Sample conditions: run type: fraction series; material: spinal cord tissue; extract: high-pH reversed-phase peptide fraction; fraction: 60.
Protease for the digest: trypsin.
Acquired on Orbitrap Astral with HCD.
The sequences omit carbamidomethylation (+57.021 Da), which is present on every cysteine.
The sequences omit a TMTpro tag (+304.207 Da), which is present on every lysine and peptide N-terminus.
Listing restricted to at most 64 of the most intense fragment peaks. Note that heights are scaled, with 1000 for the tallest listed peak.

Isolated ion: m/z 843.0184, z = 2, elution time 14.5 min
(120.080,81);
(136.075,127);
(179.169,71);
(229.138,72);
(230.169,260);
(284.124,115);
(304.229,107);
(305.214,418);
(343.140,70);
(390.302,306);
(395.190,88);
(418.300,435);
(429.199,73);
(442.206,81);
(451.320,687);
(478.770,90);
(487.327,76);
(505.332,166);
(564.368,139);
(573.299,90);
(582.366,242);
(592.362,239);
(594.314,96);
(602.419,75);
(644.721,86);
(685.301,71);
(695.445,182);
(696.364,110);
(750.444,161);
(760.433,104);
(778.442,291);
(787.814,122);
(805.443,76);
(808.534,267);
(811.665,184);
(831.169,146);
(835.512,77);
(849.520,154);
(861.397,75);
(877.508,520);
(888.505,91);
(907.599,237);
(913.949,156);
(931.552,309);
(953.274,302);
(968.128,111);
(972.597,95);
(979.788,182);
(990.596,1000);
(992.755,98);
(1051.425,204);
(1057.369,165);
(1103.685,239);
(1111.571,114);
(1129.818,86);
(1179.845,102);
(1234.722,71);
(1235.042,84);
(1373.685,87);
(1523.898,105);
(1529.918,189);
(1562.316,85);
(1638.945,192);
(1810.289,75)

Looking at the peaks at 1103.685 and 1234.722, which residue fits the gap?
The residue matching the gap of 131.037 is methionine (M), residue mass 131.040.

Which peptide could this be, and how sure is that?
LSSWVLLMK
Estimated confidence: high, 99%

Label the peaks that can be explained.
451.320 (y1) | 582.366 (y2) | 695.445 (y3) | 808.534 (y4) | 907.599 (y5) | 418.300 (b1) | 505.332 (b2) | 592.362 (b3) | 778.442 (b4) | 877.508 (b5) | 990.596 (b6) | 1103.685 (b7) | 1234.722 (b8) | 487.327 (b2-H2O) | 760.433 (b4-H2O) | 972.597 (b6-H2O) | 390.302 (a1) | 564.368 (a3) | 750.444 (a4) | 849.520 (a5) | 305.214 (cleaved tag)

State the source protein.
Alpha-1-antitrypsin (SERPINA1, P01009), residues 259 to 267.

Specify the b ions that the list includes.
b1, b2, b3, b4, b5, b6, b7 and b8.

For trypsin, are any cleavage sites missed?
No missed sites.

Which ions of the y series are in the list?
y1, y2, y3, y4 and y5.